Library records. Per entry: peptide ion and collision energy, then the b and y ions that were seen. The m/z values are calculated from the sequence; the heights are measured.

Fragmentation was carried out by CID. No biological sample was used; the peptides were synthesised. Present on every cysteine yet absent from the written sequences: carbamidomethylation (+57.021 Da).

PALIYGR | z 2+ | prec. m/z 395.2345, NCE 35
169.097 | 46 b2
175.119 | 9 y1
232.140 | 6 y2
282.181 | 40 b3
311.190 | 1 y5++
346.708 | 1 y6++
508.288 | 54 y4
558.329 | 3 b5
615.350 | 1 b6
621.372 | 100 y5
692.409 | 24 y6

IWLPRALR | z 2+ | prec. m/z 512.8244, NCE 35
175.119 | 30 y1
258.174 | 1 y4++
288.203 | 3 y2
300.171 | 100 b2
306.701 | 32 y5++
333.708 | 1 b5++
359.240 | 11 y3
363.243 | 33 y6++
369.227 | 1 b6++
413.255 | 11 b3
456.282 | 61 y7++
515.341 | 1 y4
612.394 | 51 y5
666.409 | 13 b5
725.478 | 27 y6
737.446 | 9 b6
850.530 | 60 b7
911.557 | 4 y7

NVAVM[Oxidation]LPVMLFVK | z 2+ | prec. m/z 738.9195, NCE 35
214.119 | 6 b2
246.181 | 2 y2
285.156 | 22 b3
384.224 | 20 b4
393.250 | 9 y3
417.251 | 1 y7++
473.793 | 1 y8++
506.334 | 6 y4
531.260 | 9 b5
547.311 | 11 y9++
596.845 | 11 y10++
632.364 | 49 y11++
637.374 | 4 y5
644.344 | 19 b6
681.898 | 6 y12++
833.495 | 52 y7
840.465 | 2 b8
946.579 | 30 y8
971.505 | 4 b9
1084.589 | 10 b10
1093.615 | 100 y9
1192.683 | 43 y10
1231.658 | 7 b11
1263.720 | 41 y11
1330.726 | 7 b12